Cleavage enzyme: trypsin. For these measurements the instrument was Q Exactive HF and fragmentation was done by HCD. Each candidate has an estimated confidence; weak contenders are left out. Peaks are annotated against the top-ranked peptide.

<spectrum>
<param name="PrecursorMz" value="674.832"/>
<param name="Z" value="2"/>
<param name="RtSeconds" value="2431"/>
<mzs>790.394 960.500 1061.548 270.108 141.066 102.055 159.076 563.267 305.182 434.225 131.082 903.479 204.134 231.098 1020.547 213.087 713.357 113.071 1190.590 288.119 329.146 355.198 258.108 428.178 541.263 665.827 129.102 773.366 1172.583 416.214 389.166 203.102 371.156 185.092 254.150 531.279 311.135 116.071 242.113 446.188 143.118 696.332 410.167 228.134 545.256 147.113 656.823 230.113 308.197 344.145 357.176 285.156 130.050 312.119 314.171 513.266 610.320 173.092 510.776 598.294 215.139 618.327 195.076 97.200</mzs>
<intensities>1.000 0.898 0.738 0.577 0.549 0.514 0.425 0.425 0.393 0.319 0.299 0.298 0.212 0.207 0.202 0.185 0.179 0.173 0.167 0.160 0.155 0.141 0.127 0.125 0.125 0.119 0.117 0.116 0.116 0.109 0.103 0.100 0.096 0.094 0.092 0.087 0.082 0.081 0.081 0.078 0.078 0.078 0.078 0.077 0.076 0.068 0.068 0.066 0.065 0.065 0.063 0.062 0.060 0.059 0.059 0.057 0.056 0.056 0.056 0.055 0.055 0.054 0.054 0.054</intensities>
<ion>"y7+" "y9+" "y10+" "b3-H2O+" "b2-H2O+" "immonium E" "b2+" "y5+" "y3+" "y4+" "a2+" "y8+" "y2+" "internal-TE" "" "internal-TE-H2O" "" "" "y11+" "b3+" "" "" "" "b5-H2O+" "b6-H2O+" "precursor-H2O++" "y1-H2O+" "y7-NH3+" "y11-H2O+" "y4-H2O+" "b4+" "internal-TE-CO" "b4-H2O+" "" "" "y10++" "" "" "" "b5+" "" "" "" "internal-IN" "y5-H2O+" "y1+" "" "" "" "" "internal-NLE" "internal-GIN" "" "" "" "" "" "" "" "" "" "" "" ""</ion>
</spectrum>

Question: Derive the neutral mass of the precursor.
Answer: Taking the proton mass 1.00728 off the m/z and then multiplying by 2 gives 1347.649 Da.

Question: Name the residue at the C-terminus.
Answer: The residue is lysine (K).

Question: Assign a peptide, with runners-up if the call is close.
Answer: GTETGINLEETGK
How sure: 99%

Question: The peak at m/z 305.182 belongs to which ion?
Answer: The annotation at m/z 305.182 is y3+, which stands for the last 3 residues (TGK), charge 1+.